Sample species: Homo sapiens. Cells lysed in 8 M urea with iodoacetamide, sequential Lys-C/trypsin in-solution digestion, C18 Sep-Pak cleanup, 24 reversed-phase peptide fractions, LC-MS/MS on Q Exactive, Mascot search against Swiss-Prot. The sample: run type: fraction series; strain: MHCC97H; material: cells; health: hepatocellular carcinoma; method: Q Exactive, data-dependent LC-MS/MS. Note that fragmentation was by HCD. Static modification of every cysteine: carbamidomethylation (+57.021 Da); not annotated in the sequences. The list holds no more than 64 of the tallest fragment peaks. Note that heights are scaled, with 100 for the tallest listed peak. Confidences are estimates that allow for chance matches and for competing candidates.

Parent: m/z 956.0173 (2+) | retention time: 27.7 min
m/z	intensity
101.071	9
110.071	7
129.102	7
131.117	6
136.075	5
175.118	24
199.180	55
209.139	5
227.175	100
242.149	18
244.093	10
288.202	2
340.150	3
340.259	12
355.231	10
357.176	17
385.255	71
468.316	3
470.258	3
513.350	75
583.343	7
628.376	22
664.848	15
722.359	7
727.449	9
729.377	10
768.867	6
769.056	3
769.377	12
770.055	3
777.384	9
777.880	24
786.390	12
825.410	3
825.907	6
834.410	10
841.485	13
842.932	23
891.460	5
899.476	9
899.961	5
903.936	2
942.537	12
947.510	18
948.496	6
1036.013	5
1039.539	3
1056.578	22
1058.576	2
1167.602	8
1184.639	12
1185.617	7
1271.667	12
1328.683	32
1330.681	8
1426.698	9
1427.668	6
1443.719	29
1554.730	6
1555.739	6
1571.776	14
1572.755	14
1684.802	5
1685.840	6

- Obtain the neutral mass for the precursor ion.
  1910.020 Da, the result of (m/z minus 1.00728) times 2.

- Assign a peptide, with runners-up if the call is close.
  ILIQDGSQNTNVDKPLR
Certainty: firm

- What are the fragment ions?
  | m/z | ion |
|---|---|
| 101.071 | imm. Q |
| 175.118 | y1 |
| 199.180 | a2 |
| 227.175 | b2 |
| 242.149 | internal IQ |
| 244.093 | internal QD |
| 288.202 | y2 |
| 340.259 | b3 |
| 355.231 | internal LIQ |
| 357.176 | internal IQD |
| 385.255 | y3 |
| 468.316 | b4 |
| 470.258 | internal LIQD |
| 513.350 | y4 |
| 583.343 | b5 |
| 628.376 | y5 |
| 664.848 | y12++ |
| 722.359 | y13++ |
| 727.449 | y6 |
| 777.384 | y14-H2O++ |
| 777.880 | y14-NH3++ |
| 786.390 | y14++ |
| 841.485 | y7 |
| 842.932 | y15++ |
| 899.476 | y16++ |
| 942.537 | y8 |
| 947.510 | precursor-NH3++ |
| 1056.578 | y9 |
| 1167.602 | y10-NH3 |
| 1184.639 | y10 |
| 1271.667 | y11 |
| 1328.683 | y12 |
| 1426.698 | y13-NH3 |
| 1443.719 | y13 |
| 1571.776 | y14 |

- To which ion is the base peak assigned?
  The peak at m/z 227.175 belongs to b2, i.e. the first 2 residues (IL), charge 1+.